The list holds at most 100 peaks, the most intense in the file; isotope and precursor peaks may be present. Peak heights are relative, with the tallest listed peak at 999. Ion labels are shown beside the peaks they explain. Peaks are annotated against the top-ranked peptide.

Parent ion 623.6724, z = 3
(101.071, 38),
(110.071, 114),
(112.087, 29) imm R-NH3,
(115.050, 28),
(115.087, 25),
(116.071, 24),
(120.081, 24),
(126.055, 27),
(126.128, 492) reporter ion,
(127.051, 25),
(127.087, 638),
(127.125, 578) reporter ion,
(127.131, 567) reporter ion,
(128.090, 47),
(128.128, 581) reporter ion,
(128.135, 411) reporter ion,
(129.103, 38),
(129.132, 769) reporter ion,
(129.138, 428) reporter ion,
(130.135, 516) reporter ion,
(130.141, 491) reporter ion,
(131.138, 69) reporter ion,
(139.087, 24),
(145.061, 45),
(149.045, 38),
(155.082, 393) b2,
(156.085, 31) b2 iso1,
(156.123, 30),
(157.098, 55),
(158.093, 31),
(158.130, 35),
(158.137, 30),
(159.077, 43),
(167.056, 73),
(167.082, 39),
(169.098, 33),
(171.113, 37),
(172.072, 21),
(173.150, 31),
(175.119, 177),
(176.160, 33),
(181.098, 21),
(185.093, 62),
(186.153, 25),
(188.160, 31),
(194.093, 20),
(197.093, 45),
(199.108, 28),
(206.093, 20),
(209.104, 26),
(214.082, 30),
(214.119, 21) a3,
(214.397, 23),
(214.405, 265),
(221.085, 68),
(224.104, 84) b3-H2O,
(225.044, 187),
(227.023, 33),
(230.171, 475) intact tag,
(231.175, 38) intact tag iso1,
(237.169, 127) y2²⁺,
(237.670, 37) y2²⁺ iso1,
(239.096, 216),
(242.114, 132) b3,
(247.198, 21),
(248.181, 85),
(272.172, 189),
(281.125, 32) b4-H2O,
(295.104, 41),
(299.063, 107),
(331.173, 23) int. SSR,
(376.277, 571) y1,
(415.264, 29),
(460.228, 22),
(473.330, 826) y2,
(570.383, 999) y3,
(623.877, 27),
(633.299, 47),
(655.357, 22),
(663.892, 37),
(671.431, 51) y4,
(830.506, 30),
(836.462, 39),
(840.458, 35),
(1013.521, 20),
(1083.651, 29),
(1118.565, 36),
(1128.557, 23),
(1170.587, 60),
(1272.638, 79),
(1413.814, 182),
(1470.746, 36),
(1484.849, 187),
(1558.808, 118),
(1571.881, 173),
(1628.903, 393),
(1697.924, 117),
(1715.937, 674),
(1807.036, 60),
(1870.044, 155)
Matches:
  GPSGSASSRPGVSATPPK(tmt) - 55%
  another sequence or form - 45%
Neutral mass: 1867.995 Da

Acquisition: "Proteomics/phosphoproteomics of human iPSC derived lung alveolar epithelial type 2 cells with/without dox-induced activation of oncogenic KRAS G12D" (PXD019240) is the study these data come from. The material is from Homo sapiens. Experimental condition: strain: iPSC line with NKX2-1 GFP and SFTPC tdTomato reporters; material: iPSC-derived alveolar epithelial type 2 cells; genotype: doxycycline-inducible KRAS G12D in AAVS1; extract: whole proteome; tmt mix: doxycycline vs vehicle. Digestion was done with trypsin. Acquisition was done on Q Exactive HF-X. The peak lists were processed by MaxQuant, which moves fragments of known charge to their 1+ m/z.